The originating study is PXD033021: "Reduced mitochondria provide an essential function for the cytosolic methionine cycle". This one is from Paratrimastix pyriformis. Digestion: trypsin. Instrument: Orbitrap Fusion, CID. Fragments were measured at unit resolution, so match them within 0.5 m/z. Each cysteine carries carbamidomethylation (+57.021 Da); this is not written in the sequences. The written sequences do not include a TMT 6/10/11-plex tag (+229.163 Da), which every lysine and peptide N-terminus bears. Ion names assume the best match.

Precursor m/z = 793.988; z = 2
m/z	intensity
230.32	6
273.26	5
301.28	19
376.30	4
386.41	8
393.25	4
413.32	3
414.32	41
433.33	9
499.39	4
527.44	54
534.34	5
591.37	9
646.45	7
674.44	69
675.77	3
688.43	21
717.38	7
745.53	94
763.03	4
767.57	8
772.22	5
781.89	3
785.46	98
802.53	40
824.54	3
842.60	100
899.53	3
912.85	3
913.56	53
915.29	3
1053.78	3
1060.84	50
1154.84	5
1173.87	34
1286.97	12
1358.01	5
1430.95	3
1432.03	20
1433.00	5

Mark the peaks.
y1 +K	376.30
y2 +G	433.33
y3 +T	534.34
y4 +G	591.37
y5 +P	688.43
y6 +P	785.46
y6^2	393.25
y7 +G	842.60
y8 +A	913.56
y9 +F	1060.84
y10 +L	1173.87
y11 +I	1286.97
b1 +A	301.28
b2 +I	414.32
b3 +L	527.44
b4 +F	674.44
b5 +A	745.53
b6 +G	802.53
b7 +P	899.53
b9 +PG	1053.78
b10 +T	1154.84
y6-H2O	767.57
y7-H2O	824.54
a1	273.26
a2	386.41
a3	499.39
a4	646.45
a5	717.38

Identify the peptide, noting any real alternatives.
AILFAGPPGTGK - near certain